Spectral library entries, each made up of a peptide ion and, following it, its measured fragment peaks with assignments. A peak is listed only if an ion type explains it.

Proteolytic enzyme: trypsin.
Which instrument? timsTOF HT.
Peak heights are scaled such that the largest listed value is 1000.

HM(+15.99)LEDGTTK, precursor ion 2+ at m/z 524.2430
285.105 | 11 [b2]
406.230 | 30 [y4]
521.259 | 11 [y5]
642.259 | 27 [b5]
650.299 | 23 [y6]
745.373 | 12 [y7-H2O]
763.385 | 91 [y7]
782.316 | 25 [b7-H2O]
800.323 | 24 [b7]
846.423 | 52 [y8-CH4SO]
883.362 | 13 [b8-H2O]
910.420 | 59 [y8]
1047.481 | 1000 [precursor]
Match confidence: very strong, 99%

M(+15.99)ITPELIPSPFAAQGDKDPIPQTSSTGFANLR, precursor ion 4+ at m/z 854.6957
362.177 | 83 [b3]
453.271 | 35 [int(PELI)]
473.286 | 33 [y4]
588.272 | 55 [b5]
620.351 | 34 [y5]
630.823 | 94 [y12-H2O^2]
637.360 | 35 [b6-CH4SO]
677.375 | 178 [y6]
701.356 | 164 [b6]
778.421 | 102 [y7]
814.438 | 250 [b7]
865.454 | 101 [y8]
952.485 | 173 [y9]
1016.502 | 38 [y19^2]
1052.527 | 174 [y30^3]
1069.543 | 109 [b20^2]
1181.591 | 37 [y11]
1260.633 | 194 [y12-H2O]
1278.649 | 1000 [y12]
1910.936 | 30 [b18-NH3]
2103.054 | 80 [y20]
2120.077 | 48 [b20-H2O]
2138.083 | 273 [b20]
2418.217 | 34 [y23]
2602.287 | 113 [y25]
3036.540 | 41 [y29-H2O]
Match confidence: strong, 90%

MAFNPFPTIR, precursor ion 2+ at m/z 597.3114
350.153 | 44 [b3]
464.194 | 53 [b4]
469.276 | 30 [y4-NH3]
486.303 | 183 [y4]
496.274 | 16 [y8^2]
633.373 | 76 [y5]
730.426 | 1000 [y6]
844.468 | 208 [y7]
991.540 | 69 [y8]
1062.575 | 31 [y9]
Match confidence: very strong, 99%